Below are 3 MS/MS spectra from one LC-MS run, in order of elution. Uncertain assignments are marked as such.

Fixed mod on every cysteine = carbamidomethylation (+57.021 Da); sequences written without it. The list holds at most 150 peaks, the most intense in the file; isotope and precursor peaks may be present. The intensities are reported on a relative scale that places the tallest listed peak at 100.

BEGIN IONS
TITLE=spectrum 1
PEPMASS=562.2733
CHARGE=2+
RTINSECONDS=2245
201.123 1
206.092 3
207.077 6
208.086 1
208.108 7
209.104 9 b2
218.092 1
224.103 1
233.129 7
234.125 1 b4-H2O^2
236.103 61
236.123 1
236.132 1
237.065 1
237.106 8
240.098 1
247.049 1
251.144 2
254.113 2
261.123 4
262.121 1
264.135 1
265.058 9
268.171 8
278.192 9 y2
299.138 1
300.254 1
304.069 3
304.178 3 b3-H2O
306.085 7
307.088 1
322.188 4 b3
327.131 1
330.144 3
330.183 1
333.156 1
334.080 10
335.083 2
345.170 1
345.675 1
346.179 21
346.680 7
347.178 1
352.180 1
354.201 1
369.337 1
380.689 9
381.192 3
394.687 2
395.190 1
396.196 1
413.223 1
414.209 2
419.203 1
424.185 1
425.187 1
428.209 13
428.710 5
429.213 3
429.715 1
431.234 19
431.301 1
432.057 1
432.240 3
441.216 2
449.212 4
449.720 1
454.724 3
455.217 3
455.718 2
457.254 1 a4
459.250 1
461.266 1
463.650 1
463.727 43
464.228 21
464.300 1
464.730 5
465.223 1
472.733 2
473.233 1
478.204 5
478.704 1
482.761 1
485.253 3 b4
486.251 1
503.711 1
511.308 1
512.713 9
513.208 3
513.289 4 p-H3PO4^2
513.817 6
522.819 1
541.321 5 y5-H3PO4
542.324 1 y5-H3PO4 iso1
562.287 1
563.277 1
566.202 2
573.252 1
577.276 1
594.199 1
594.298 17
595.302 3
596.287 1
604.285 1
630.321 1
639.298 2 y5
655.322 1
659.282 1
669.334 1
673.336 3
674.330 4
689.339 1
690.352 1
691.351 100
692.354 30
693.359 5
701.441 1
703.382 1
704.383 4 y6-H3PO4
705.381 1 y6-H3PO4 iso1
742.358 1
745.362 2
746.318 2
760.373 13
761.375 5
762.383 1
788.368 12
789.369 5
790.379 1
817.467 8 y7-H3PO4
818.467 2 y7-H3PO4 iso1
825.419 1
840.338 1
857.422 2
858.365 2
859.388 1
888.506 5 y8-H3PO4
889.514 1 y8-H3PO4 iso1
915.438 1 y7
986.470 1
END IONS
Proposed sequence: HALYPPS(ph)PR(+6)
P(correct): 75%
Alternatives: none in contention
Observed mass: 1122.532 Da

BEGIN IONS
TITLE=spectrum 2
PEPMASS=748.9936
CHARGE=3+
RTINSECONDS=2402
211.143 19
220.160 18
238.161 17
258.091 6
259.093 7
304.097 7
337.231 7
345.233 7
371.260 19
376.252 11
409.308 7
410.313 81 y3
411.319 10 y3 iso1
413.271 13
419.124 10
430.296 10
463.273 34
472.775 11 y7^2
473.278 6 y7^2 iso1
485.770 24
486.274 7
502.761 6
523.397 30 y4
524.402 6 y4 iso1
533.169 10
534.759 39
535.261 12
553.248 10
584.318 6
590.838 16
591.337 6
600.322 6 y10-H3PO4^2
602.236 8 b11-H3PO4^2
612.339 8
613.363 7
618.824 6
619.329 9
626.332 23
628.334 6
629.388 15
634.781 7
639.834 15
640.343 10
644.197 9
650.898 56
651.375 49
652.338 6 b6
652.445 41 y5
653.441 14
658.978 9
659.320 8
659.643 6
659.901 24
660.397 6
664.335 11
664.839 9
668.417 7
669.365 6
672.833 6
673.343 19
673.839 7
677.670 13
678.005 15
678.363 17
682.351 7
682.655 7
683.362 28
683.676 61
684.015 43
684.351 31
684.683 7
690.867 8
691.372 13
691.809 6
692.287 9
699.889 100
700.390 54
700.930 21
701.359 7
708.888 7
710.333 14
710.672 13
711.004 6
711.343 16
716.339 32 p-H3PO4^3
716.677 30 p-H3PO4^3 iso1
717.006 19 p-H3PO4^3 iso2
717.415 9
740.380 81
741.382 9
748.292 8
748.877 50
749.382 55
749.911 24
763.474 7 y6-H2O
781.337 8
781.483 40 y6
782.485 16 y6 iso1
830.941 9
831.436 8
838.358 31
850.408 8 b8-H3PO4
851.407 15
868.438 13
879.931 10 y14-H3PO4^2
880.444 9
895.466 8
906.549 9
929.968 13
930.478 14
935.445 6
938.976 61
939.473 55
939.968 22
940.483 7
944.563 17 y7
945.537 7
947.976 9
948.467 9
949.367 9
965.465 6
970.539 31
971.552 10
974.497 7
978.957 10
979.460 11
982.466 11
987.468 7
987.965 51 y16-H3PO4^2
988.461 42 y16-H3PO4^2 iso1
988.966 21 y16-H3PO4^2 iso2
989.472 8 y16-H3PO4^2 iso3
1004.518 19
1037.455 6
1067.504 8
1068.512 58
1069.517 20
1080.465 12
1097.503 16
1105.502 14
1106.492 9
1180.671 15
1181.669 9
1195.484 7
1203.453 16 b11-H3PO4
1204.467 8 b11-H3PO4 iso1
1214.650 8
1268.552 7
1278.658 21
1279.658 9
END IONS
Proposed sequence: TASETR(+6)S(ph)EGS(ph)EYEEIPK(+4)R(+6)
P(correct): 45%
Alternatives: TASET(ph)R(+6)SEGS(ph)EYEEIPK(+4)R(+6) - 25%; TAS(ph)ETR(+6)SEGS(ph)EYEEIPK(+4)R(+6) - 15%
These differ only in where the modification sits.
Source protein: Protein PRRC2A (PRRC2A, P48634) | Observed mass: 2243.959 Da

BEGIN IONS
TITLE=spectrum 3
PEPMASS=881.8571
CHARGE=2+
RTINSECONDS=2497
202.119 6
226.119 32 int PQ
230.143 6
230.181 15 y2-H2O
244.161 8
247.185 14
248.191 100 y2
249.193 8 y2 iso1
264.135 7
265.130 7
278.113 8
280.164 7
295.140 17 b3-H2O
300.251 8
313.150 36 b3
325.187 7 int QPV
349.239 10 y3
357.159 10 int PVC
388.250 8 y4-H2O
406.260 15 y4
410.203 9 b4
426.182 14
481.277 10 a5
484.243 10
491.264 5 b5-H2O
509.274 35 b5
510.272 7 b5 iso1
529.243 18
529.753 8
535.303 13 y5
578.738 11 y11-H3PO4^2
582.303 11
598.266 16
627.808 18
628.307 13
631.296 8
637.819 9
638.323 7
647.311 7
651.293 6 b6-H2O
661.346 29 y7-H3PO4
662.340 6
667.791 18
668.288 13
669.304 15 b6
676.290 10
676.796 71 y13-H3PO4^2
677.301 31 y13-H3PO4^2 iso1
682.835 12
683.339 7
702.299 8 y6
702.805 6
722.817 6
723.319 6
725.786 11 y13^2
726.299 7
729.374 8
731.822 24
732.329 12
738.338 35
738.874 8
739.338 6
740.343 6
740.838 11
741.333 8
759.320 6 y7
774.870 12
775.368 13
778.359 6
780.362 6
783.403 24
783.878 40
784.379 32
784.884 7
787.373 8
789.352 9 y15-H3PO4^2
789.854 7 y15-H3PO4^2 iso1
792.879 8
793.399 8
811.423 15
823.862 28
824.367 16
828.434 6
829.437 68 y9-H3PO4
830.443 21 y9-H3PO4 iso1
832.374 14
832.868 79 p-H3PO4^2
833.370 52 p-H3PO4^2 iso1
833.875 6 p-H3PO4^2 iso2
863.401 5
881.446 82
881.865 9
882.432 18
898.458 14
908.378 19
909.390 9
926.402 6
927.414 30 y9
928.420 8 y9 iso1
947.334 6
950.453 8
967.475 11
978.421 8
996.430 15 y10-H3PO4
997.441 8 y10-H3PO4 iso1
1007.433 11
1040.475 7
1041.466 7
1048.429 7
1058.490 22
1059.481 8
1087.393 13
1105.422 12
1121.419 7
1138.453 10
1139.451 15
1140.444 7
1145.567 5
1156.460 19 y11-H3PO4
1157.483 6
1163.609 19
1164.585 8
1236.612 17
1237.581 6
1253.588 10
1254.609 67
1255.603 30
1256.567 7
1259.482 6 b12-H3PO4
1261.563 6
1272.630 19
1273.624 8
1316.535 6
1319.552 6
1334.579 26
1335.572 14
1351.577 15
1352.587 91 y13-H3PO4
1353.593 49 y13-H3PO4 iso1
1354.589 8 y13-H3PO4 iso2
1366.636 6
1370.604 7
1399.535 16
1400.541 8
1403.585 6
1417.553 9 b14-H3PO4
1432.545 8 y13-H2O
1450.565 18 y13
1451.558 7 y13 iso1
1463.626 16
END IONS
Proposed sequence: SPQPVCS(ph)PAGS(ph)EGTPK(+4)
P(correct): 99%
Alternatives: none in contention
Chemical formula: C66H105[2H]4N19O31P2S | Intensity explained: 44% | Source protein: Nipped-B-like protein (NIPBL, Q6KC79) | Observed mass: 1761.700 Da

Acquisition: The biological source of the sample is Homo sapiens. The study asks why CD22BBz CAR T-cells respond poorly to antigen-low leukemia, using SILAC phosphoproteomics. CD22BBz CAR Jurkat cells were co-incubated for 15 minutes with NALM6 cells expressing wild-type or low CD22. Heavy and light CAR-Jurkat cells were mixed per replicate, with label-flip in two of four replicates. Experimental condition: strain: Jurkat (CD22BBz CAR clone) co-incubated with NALM6; material: cells; time: 15 min co-incubation; extract: phosphopeptides (TiO2 and Fe-NTA enrichment); fraction: high pH fraction 5. enzyme=trypsin. For these measurements the instrument was Q Exactive HF-X and fragmentation was done by HCD.